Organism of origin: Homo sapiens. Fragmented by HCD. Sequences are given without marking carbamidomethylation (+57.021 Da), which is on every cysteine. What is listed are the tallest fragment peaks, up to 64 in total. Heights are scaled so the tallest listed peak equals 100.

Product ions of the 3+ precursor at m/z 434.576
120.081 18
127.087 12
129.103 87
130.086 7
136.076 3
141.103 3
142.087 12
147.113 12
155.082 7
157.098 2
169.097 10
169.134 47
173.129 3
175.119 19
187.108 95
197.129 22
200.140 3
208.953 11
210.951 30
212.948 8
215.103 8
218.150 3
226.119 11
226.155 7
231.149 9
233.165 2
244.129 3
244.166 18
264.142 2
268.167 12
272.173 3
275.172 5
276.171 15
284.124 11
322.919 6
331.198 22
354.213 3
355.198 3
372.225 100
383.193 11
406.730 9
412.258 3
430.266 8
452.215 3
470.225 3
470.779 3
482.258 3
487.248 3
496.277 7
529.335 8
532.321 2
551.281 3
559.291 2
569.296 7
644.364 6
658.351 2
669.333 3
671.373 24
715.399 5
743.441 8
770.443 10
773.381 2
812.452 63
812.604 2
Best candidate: N(+0.98)VFKPADVVSPK
Certainty: near certain
Formula: C60H96N14O18; Theoretical neutral mass: 1300.7027 Da; Share of listed intensity explained: 49%; Protein's organism: Homo sapiens; Measured neutral mass: 1300.706 Da
Matched peaks:
| m/z | ion |
|---|---|
| 120.081 | immonium F |
| 129.103 | y1-H2O |
| 130.086 | y1-NH3 |
| 147.113 | y1 |
| 157.098 | y3-H2O++ |
| 187.108 | a2 |
| 215.103 | b2 |
| 226.155 | y2-H2O |
| 244.166 | y2 |
| 284.124 | internal PAD |
| 331.198 | y3 |
| 383.193 | internal PADV |
| 406.730 | y8++ |
| 412.258 | y4-H2O |
| 430.266 | y4 |
| 470.779 | y9++ |
| 482.258 | internal PADVV |
| 529.335 | y5 |
| 569.296 | b11-H2O++ |
| 644.364 | y6 |
| 658.351 | b6 |
| 715.399 | y7 |
| 773.381 | b7 |
| 812.452 | y8 |